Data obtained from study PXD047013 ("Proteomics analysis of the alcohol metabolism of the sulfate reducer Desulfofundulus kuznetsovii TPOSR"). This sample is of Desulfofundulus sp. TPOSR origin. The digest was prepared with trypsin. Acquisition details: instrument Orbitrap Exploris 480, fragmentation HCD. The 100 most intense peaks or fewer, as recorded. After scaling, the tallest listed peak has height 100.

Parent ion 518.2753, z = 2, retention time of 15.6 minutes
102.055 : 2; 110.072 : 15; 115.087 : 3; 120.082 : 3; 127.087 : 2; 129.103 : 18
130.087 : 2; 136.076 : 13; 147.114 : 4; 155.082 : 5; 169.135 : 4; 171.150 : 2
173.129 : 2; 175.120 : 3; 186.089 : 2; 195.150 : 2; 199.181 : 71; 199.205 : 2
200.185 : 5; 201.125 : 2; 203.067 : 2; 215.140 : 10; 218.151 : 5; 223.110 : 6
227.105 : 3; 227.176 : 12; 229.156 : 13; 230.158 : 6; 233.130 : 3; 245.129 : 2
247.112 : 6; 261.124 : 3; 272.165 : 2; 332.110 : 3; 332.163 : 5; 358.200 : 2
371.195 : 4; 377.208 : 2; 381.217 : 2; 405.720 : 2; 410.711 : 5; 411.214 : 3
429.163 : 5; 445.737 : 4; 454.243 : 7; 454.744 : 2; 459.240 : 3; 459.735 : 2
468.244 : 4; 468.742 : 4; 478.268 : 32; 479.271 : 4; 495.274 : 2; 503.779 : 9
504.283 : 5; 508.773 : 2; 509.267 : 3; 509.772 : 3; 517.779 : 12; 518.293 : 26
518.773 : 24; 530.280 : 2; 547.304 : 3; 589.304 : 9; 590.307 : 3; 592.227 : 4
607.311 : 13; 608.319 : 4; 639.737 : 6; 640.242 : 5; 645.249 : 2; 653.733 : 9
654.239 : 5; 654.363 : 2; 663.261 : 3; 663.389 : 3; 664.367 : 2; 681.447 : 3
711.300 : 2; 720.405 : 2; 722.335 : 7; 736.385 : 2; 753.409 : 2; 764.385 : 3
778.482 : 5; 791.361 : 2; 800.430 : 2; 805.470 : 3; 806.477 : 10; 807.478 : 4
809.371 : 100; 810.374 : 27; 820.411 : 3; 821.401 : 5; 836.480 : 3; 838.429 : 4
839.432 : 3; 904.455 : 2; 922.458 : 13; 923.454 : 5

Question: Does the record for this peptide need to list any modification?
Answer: Modifications to report: none.

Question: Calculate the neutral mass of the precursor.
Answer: 1034.536 Da = 2 × (m/z − 1.00728).

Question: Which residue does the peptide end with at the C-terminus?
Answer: Lysine, symbol K.

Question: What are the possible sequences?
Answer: {"LISDEPYAK": "99%"}

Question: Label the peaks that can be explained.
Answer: y7 (809.371), a2 (199.181), y4 (478.268), y7 M+1 (810.374), y1-H2O (129.103), y8 (922.458), immonium Y (136.076), y5 (607.311), b2 (227.176), y5-H2O (589.304), y6 (722.335), y2 (218.151), int SDEP (429.163), y8 M+1 (923.454), a2 M+1 (200.185), int PYA (332.163), y4 M+1 (479.271), y5 M+1 (608.319), y1 (147.114), precursor-H2O++ (509.267), int PY (261.124), precursor-H2O++ M+1 (509.772), int SDE (332.110), int EP (227.105), int PY-CO (233.130), y5-H2O M+1 (590.307), y3 (381.217), immonium E (102.055), int SD (203.067), y1-NH3 (130.087), y8-H2O (904.455), y2-NH3 (201.125), y7-H2O (791.361)

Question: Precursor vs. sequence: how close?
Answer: m/z (calc) = 518.2715; error = +7.4 ppm.